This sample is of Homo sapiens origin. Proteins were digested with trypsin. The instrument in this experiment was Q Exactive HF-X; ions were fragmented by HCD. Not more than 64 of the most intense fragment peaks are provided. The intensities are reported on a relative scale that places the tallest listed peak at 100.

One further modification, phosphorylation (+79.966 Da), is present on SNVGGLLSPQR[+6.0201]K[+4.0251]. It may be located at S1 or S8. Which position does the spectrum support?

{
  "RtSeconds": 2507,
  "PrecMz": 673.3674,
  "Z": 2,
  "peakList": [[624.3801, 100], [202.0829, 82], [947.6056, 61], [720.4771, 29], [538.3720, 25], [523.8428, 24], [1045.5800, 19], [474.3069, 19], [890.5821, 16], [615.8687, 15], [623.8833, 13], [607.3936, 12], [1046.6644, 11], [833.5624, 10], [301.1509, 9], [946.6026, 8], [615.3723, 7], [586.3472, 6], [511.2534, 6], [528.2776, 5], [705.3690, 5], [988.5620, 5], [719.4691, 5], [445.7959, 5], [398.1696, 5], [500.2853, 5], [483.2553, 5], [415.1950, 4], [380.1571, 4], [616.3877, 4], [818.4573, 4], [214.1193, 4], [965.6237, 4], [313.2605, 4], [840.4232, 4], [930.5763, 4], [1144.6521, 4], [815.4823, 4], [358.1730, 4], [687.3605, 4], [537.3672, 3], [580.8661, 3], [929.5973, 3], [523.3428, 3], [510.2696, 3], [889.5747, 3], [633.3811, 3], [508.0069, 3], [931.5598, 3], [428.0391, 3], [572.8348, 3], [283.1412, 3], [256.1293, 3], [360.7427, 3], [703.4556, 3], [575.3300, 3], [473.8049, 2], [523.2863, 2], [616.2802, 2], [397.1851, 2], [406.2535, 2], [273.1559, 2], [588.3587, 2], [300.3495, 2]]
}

Judged by b2 at 202.0829, b3 at 301.1509 and y9 at 1045.5800, the fit is to S8 and not to S1. The site is S8, and the peptide is written SNVGGLLS[+79.9663]PQR[+6.0201]K[+4.0251].

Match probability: 99%
Matched peaks: 202.0829 = b2, 214.1193 = internal NV, 273.1559 = a3, 283.1412 = b3-18, 301.1509 = b3, 313.2605 = y2, 358.1730 = b4, 360.7427 = y6-98(2+), 397.1851 = b5-18, 398.1696 = b5-17, 415.1950 = b5, 445.7959 = y8-98(2+), 474.3069 = y9-98(2+), 500.2853 = a6, 510.2696 = b6-18, 511.2534 = b6-17, 523.8428 = y10-98(2+), 528.2776 = b6, 538.3720 = y4, 572.8348 = y10(2+), 580.8661 = y11-98(2+), 607.3936 = y5-98, 624.3801 = parent-98(2+), 687.3605 = y5-18, 705.3690 = y5, 720.4771 = y6-98, 818.4573 = y6, 833.5624 = y7-98, 890.5821 = y8-98, 947.6056 = y9-98, 988.5620 = y8, 1045.5800 = y9, 1046.6644 = y10-98, 1144.6521 = y10